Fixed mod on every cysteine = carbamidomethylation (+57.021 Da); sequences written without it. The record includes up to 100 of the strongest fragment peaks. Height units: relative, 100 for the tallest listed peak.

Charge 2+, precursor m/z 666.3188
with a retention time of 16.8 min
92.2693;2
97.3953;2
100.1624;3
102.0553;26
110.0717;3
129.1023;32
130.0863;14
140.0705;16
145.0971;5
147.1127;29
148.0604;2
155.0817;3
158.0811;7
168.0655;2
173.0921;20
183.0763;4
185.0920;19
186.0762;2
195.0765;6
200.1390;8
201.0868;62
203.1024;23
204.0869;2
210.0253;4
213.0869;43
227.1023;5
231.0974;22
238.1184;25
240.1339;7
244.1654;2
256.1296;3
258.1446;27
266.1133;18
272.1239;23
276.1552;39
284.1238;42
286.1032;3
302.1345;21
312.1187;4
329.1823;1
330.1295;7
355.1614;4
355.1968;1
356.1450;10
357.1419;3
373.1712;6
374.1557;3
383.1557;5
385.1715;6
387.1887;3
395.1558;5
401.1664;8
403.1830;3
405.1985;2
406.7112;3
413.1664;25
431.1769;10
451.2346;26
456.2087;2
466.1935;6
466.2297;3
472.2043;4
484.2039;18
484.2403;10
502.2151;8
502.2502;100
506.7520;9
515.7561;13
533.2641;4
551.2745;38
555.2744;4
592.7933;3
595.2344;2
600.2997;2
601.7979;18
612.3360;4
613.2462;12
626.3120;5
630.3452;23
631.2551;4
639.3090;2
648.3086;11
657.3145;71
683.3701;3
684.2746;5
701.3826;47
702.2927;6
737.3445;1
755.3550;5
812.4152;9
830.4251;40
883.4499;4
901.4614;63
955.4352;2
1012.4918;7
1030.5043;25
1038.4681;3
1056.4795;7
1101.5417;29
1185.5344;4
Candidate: ETAEAEAKPEEK
Match confidence: 0.99
Modifications: none | Precursor mass error: -1.6 ppm | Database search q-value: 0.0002 | Source protein: Enoyl reductase (ER) domain-containing protein (PLOB_00011468, A0ABN8QZ56) | Observed mass: 1330.623 Da | Order taken from the database: none
Annotation: 147.1127 -> y1, 276.1552 -> y2, 405.1985 -> y3, 502.2502 -> y4, 630.3452 -> y5, 701.3826 -> y6, 830.4251 -> y7, 901.4614 -> y8, 451.2346 -> y8++, 1030.5043 -> y9, 515.7561 -> y9++, 1101.5417 -> y10, 551.2745 -> y10++, 601.7979 -> y11++, 231.0974 -> b2, 302.1345 -> b3, 431.1769 -> b4, 502.2151 -> b5, 631.2551 -> b6, 702.2927 -> b7, 1056.4795 -> b10, 1185.5344 -> b11, 129.1023 -> y1-H2O, 130.0863 -> y1-NH3, 258.1446 -> y2-H2O, 387.1887 -> y3-H2O, 484.2403 -> y4-H2O, 612.3360 -> y5-H2O, 683.3701 -> y6-H2O, 812.4152 -> y7-H2O, 406.7112 -> y7-H2O++, 883.4499 -> y8-H2O, 1012.4918 -> y9-H2O, 506.7520 -> y9-H2O++, 592.7933 -> y11-H2O++, 213.0869 -> b2-H2O, 284.1238 -> b3-H2O, 413.1664 -> b4-H2O, 484.2039 -> b5-H2O, 613.2462 -> b6-H2O, 1038.4681 -> b10-H2O, 102.0553 -> a1, 203.1024 -> a2, 403.1830 -> a4, 657.3145 -> precursor-H2O++, 145.0971 -> internal TA-CO, 155.0817 -> internal TA-H2O, 173.0921 -> internal TA, 183.0763 -> internal AE-H2O, 200.1390 -> internal AK, 201.0868 -> internal AE, 227.1023 -> internal PE, 272.1239 -> internal AEA, 312.1187 -> internal EAE-H2O, 329.1823 -> internal EAK, 330.1295 -> internal EAE, 355.1968 -> internal KPE, 356.1450 -> internal PEE, 373.1712 -> internal TAEA, 401.1664 -> internal AEAE

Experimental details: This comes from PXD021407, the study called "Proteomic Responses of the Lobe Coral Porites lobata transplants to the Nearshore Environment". Material from Porites lobata was analysed. Sample details: material: coral fragment; extract: host S9 post-mitochondrial protein fraction, tryptic digest. The protein sample was treated with trypsin for digestion. Recorded with HCD fragmentation (instrument: Q Exactive).